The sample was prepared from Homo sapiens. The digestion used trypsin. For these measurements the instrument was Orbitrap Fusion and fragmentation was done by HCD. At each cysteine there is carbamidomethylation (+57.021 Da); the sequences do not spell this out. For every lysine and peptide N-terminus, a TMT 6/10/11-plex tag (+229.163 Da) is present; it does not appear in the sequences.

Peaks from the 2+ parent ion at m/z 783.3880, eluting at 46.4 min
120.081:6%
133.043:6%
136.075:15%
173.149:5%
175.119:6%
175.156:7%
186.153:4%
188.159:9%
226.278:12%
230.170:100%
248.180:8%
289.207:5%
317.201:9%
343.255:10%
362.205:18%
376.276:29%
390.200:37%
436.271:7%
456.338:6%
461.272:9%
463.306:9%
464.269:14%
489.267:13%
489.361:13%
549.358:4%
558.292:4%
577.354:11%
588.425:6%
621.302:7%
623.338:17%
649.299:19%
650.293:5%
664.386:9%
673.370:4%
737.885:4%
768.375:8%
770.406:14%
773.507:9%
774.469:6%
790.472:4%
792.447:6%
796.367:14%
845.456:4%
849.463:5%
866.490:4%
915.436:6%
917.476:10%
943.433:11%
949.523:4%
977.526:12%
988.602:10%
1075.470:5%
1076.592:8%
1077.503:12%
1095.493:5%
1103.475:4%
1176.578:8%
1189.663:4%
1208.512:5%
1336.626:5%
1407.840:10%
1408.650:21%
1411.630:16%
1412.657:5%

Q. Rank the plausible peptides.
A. CVCFFCSK
Confidence: 0.99

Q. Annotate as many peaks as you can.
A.
ion	m/z
y1	376.28
y2	463.31
y3	623.34
y4	770.41
y5	917.48
y6	1077.50
y7	1176.58
b1	390.20
b2	489.27
b3	649.30
b4	796.37
b5	943.43
b6	1103.48
a1	362.21
a2	461.27
a3	621.30
a4	768.38
a5	915.44
a6	1075.47
Imm-F	120.08
Imm-C(cam)	133.04
intact tag	230.17